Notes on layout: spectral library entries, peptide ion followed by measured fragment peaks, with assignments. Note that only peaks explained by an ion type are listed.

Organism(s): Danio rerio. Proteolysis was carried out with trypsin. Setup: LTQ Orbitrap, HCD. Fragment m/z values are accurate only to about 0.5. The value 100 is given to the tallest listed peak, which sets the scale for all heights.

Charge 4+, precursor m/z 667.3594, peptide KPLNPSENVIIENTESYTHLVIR
788.1 : 100 [y13²⁺]
979.5 : 79 [b9]
731.5 : 63 [y12²⁺]
880.4 : 59 [b8]
844.6 : 46 [y14²⁺]
988.5 : 38 [y8]
722.5 : 32 [y12-H2O²⁺]
609.9 : 28 [y10²⁺]
1117.6 : 25 [y9]
881.5 : 24 [b8 isotope]
980.5 : 23 [b9 isotope]
738.5 : 23 [y6]
894.1 : 20 [y15²⁺]
490.2 : 20 [b9²⁺]
175.1 : 19 [y1]
440.9 : 18 [b8²⁺]
1092.6 : 17 [b10]
901.5 : 17 [y7]
637.4 : 17 [y5]
766.4 : 16 [b7]
559.4 : 15 [y9²⁺]
500.4 : 14 [y4]
226.2 : 14 [b2]
288.2 : 14 [y2]
1332.7 : 13 [y11]
387.2 : 12 [y3]
136.1 : 12 [imm(Y)]
1093.6 : 11 [b10 isotope]
1218.6 : 10 [y10]
547.0 : 9 [b10²⁺]
1461.7 : 9 [y12]
1156.4 : 5 [y20-NH3²⁺]
Assignment confidence: 0.99

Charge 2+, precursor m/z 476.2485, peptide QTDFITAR
467.5 : 100 [parent-H2O²⁺]
347.2 : 50 [y3]
460.3 : 49 [y4]
722.4 : 43 [y6]
607.3 : 27 [y5]
175.1 : 26 [y1]
120.2 : 21 [imm(F)]
329.2 : 16 [y3-H2O]
723.4 : 14 [y6 isotope]
246.1 : 12 [y2]
328.2 : 11 [b3-NH3]
212.1 : 11 [b2-H2O]
823.4 : 10 [y7]
327.2 : 10 [b3-H2O]
588.3 : 9 [b5-NH3]
608.3 : 8 [y5 isotope]
805.5 : 5 [y7-H2O]
824.4 : 5 [y7 isotope]
Assignment confidence: 0.99

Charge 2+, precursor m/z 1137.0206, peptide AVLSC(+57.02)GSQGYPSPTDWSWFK
1250.6 : 100 [y10]
1251.6 : 74 [y10 isotope]
1066.6 : 30 [y8]
1067.4 : 22 [y8 isotope]
753.4 : 21 [y5]
567.2 : 16 [y4]
294.3 : 16 [y2]
1470.6 : 14 [y12]
480.3 : 13 [y3]
1414.8 : 12 [y11 isotope]
1413.7 : 12 [y11]
1005.5 : 11 [b10-H2O]
284.3 : 10 [b3]
952.0 : 9 [y16²⁺]
860.3 : 9 [b9]
143.1 : 8 [a2]
868.5 : 8 [y6]
371.2 : 8 [b4]
1581.7 : 7 [y13-NH3]
Assignment confidence: 0.99

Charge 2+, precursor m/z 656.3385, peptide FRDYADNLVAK
882.4 : 100 [b7]
995.4 : 96 [b8]
218.2 : 90 [y2]
1094.5 : 75 [b9]
136.1 : 58 [imm(Y)]
996.4 : 50 [b8 isotope]
147.1 : 46 [y1]
768.3 : 45 [b6]
1165.5 : 42 [b10]
883.4 : 39 [b7 isotope]
1095.5 : 32 [b9 isotope]
317.2 : 22 [y3]
990.5 : 21 [y9-H2O]
1166.6 : 20 [b10 isotope]
498.4 : 20 [b8²⁺]
544.4 : 19 [y5]
200.2 : 16 [y2-H2O]
647.2 : 16 [parent-H2O²⁺]
769.3 : 12 [b6 isotope]
1008.5 : 9 [y9]
893.4 : 8 [y8]
384.9 : 6 [b6²⁺]
730.5 : 6 [y7]
Assignment confidence: 0.99

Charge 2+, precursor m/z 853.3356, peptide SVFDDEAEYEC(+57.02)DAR
1013.5 : 100 [y8]
1372.5 : 79 [y11]
1257.5 : 68 [y10]
159.1 : 52 [a2]
813.3 : 44 [y6]
246.1 : 40 [y2]
187.2 : 36 [b2]
1142.5 : 32 [y9]
1373.5 : 28 [y11 isotope]
1014.4 : 28 [y8 isotope]
1519.5 : 28 [y12]
1143.5 : 27 [y9 isotope]
650.2 : 23 [y5]
942.4 : 22 [y7]
1520.5 : 22 [y12 isotope]
334.1 : 21 [b3]
1258.5 : 18 [y10 isotope]
Assignment confidence: 0.99

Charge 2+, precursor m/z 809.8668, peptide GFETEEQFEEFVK
177.1 : 100 [a2]
205.1 : 89 [b2]
1055.4 : 84 [y8]
798.4 : 58 [y6]
1184.5 : 54 [y9]
1285.6 : 43 [y10]
651.2 : 35 [y5]
1185.6 : 31 [y9 isotope]
926.4 : 28 [y7]
393.2 : 27 [y3]
1056.6 : 26 [y8 isotope]
1414.6 : 24 [y11]
147.0 : 22 [y1]
1286.6 : 22 [y10 isotope]
1166.5 : 22 [y9-H2O]
522.2 : 17 [y4]
130.1 : 16 [y1-NH3]
800.8 : 16 [parent-H2O²⁺]
1267.5 : 15 [y10-H2O]
799.6 : 15 [y6 isotope]
909.3 : 15 [y7-NH3]
334.1 : 13 [b3]
435.3 : 13 [b4]
129.1 : 12 [y1-H2O]
1097.4 : 11 [b9]
Assignment confidence: 0.99